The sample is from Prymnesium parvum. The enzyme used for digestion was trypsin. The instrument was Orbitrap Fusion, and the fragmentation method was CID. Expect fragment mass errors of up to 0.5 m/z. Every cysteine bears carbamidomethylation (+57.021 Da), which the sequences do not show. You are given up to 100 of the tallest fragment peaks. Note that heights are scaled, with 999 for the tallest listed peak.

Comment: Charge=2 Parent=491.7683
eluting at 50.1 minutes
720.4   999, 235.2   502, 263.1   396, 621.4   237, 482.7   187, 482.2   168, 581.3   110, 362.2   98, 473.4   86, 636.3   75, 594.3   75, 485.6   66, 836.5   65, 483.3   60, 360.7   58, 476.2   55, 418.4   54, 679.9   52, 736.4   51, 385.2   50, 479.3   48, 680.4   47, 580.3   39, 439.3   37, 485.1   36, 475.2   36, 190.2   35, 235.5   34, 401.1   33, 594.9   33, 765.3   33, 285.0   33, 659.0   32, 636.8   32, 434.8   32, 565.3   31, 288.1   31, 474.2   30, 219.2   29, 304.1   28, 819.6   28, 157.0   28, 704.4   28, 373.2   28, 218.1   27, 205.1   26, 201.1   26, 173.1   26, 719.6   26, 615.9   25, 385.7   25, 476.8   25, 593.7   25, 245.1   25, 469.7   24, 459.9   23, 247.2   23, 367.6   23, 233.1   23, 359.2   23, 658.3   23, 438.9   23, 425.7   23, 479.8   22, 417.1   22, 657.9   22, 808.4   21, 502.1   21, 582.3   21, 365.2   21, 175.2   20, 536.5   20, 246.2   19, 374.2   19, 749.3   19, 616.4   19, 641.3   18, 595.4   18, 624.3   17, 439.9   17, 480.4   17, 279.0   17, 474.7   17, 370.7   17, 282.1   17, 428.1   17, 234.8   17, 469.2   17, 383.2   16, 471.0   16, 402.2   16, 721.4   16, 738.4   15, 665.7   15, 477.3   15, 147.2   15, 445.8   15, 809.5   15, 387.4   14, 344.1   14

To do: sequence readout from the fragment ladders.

Charge 2+ and m/z 491.7683 put the neutral mass of the precursor at 981.522 Da.

y series, read from the C-terminus, starting from water plus a proton (19.018):
y2 218.1: +199.1 = a gap, perhaps A + K/Q
y3 365.2: +147.1 = F
y5 621.4: +256.2 = a mass that would fit K/Q + K/Q
y6 720.4: +99.0 = V
End of the y ladder to MH+: 262.1 = a gap, perhaps D + F, or D + M(+15.99), or M + M, or V + Y

b series, read from the N-terminus, beginning at a proton (1.007):
b2 263.1: +262.1 = a gap, perhaps D + F, or D + M(+15.99), or M + M, or V + Y
b3 362.2: +99.1 = V
b? 765.3: +403.1 = unidentified residues
b? 836.5: +71.2 = A
End of the b ladder to MH+ - H2O: 128.0 = K/Q

So far the sequence reads [262.1 Da]V[256.2 Da]FA(K/Q), with masses in place of the unread parts.

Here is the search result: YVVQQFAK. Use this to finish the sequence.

YV weighs 262.132, for the gap of 262.1.
QQ weighs 256.117, for the gap of 256.2.
Its calculated mass is 981.528 Da, and the precursor gives 981.522.

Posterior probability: 99%
Marked peaks: 218.1 -> y(2), 235.2 -> a(2), 245.1 -> b(2)-H2O, 263.1 -> b(2), 362.2 -> b(3), 365.2 -> y(3), 473.4 -> b(4)-NH3, 474.2 -> b(4)-NH3+i, 482.7 -> precursor-H2O(2+), 621.4 -> y(5), 720.4 -> y(6), 721.4 -> y(6)+i, 765.3 -> b(6), 836.5 -> b(7)